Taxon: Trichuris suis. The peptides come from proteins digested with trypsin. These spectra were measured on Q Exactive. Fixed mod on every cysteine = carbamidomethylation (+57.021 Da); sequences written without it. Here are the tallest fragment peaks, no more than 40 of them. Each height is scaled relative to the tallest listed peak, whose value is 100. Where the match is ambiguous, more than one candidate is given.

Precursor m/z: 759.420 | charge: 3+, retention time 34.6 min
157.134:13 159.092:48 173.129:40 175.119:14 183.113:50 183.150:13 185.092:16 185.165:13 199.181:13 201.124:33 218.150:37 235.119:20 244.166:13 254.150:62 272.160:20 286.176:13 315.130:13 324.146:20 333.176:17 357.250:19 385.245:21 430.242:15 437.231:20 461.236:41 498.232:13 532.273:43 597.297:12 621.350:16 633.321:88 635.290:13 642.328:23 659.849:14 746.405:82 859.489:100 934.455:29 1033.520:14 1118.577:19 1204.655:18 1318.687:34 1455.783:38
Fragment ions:
159.092,immonium W
173.129,a2
183.113,b2-18
201.124,b2
218.150,y2
235.119,HP internal
244.166,a3
254.150,b3-18
272.160,b3
286.176,TAI internal
315.130,AGAD internal
324.146,WH internal
333.176,y3
357.250,a4
385.245,b4
437.231,LWH internal
461.236,y5
498.232,PTANN internal
532.273,y6
597.297,PTANNV internal
633.321,y7
659.849,b12^2+
746.405,y8
859.489,y9
1204.655,b11
1318.687,b12
1455.783,y15
ID: VTAILWHPTANNVLLTAGADAK, high, 99%
Calculated mass: 2275.2325 Da | Matched intensity: 82% | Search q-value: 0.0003